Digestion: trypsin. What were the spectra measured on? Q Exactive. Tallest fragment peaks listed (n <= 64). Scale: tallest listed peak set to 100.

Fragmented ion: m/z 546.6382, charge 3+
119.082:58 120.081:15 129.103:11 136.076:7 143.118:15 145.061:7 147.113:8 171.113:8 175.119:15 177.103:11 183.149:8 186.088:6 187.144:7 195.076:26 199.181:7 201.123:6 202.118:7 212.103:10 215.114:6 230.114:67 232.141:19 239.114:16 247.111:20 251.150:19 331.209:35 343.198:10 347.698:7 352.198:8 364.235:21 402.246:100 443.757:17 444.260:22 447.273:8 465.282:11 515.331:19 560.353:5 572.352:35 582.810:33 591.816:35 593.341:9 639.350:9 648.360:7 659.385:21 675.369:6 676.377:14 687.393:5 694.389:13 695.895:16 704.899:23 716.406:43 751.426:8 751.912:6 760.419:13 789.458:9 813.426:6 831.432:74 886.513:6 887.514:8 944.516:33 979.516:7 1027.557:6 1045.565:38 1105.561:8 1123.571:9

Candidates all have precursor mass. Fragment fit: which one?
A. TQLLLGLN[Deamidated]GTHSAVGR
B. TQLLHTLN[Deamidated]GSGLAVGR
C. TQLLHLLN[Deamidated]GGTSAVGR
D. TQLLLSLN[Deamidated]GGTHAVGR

B, peptide TQLLHTLN[Deamidated]GSGLAVGR. The counts of b and y ions that match are 9 for A, 21 for B, 11 for C and 9 for D.

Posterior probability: 99%
Fragment matches:
y1 +R 175.119
y2 +G 232.141
y3 +V 331.209
y4 +A 402.246
y5 +L 515.331
y6 +G 572.352
y7 +S 659.385
y8 +G 716.406
y9 +N[Deamidated] 831.432
y10 +L 944.516
y11 +T 1045.565
y12++ +H 591.816
y13++ +L 648.360
y14++ +L 704.899
b2 +TQ 230.114
b3 +L 343.198
b5 +LH 593.341
b6 +T 694.389
b6++ 347.698
b9 +LN[Deamidated]G 979.516
b11 +SG 1123.571
y2-NH3 215.114
y9-H2O 813.426
y11-H2O 1027.557
y12-H2O++ 582.810
y13-H2O++ 639.350
y14-H2O++ 695.895
y15-NH3++ 760.419
b2-H2O 212.103
b6-H2O 676.377
b7-H2O 789.458
b11-H2O 1105.561
a2 202.118
GL-CO internal 143.118
GS internal 145.061
GL internal 171.113
HT internal 239.114
LH internal 251.150
LHT internal 352.198
LLH internal 364.235
LLHT internal 465.282